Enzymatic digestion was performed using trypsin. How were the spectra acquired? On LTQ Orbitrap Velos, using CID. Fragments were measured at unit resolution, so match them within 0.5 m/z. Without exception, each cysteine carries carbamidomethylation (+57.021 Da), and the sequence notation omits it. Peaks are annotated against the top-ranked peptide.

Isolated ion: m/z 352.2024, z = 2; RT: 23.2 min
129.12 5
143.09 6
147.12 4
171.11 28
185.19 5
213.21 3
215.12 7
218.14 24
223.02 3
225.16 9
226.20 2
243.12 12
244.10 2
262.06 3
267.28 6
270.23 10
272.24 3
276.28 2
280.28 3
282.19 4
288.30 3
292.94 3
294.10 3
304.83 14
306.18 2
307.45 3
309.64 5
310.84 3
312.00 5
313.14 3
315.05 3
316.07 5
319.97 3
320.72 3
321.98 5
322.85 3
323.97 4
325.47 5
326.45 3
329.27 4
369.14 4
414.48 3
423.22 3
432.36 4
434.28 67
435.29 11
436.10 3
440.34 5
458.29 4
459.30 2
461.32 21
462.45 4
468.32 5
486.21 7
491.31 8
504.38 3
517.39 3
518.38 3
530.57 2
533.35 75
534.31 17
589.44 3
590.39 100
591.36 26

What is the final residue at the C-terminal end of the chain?
It is lysine (K).

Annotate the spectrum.
y1 +K (147.12) | y2 +A (218.14) | y4 +SE (434.28) | y5 +V (533.35) | y6 +G (590.39) | b2 +LG (171.11) | b3 +V (270.23) | b5 +SE (486.21) | y1-H2O (129.12) | b5-H2O (468.32) | y4 M+1 (435.29) | y5 M+1 (534.31) | y6 M+1 (591.36)

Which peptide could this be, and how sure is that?
LGVSEAK [0.95]

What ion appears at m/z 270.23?
Peak at m/z 270.23, assigned b3: the first 3 residues (LGV), charge 1+.

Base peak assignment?
It is y6 at m/z 590.39: the last 6 residues (GVSEAK), charge 1+.